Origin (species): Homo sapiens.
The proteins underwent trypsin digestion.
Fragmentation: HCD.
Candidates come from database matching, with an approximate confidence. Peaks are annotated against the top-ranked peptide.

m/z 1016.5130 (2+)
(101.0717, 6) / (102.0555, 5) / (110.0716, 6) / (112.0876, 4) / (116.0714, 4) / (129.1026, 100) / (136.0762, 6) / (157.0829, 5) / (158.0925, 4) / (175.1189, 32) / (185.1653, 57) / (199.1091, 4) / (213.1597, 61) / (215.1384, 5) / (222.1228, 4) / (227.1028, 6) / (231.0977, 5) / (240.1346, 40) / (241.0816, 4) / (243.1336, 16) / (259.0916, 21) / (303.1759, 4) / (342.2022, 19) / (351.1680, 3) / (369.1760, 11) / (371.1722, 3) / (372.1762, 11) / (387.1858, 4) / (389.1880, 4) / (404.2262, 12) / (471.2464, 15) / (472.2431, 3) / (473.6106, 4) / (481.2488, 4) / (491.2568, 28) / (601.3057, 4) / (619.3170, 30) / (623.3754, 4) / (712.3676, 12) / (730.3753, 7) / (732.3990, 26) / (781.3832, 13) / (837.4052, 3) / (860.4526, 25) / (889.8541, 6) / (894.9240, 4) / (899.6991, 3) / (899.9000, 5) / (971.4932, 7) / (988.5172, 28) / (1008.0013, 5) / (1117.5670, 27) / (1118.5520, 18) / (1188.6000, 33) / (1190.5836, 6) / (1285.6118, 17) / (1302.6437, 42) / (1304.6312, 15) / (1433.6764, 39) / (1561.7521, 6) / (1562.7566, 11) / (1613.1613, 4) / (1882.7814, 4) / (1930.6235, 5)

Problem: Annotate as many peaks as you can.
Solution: 101.0717: Imm-Q, 102.0555: Imm-E, 112.0876: Imm-R-NH3, 158.0925: y1-NH3, 175.1189: y1, 185.1653: a2, 213.1597: b2, 215.1384: int(LE-CO), 231.0977: int(EE-CO), 241.0816: int(EE-H2O), 243.1336: int(LE), 259.0916: int(EE), 303.1759: y2, 342.2022: b3, 369.1760: int(EEK-H2O), 371.1722: int(EKM-H2O), 372.1762: int(LEE), 387.1858: int(EEK), 389.1880: int(EKM), 404.2262: y3, 471.2464: b4, 491.2568: y4, 601.3057: y5-H2O, 619.3170: y5, 712.3676: b6-H2O, 730.3753: b6, 732.3990: y6, 781.3832: y13^2, 837.4052: y14-NH3^2, 860.4526: y7, 971.4932: y8-NH3, 988.5172: y8, 1008.0013: precursor-NH3^2, 1117.5670: y9, 1188.6000: y10, 1285.6118: y11-NH3, 1302.6437: y11, 1433.6764: y12, 1561.7521: y13, 1562.7566: y13 M+1

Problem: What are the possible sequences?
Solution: VLEEKMNAEQQLQSTQR 99%

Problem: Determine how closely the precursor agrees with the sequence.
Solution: m/z calculated: 1016.5100. Resulting error: +2.9 ppm.

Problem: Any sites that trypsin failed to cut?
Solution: 1 in total, after K5.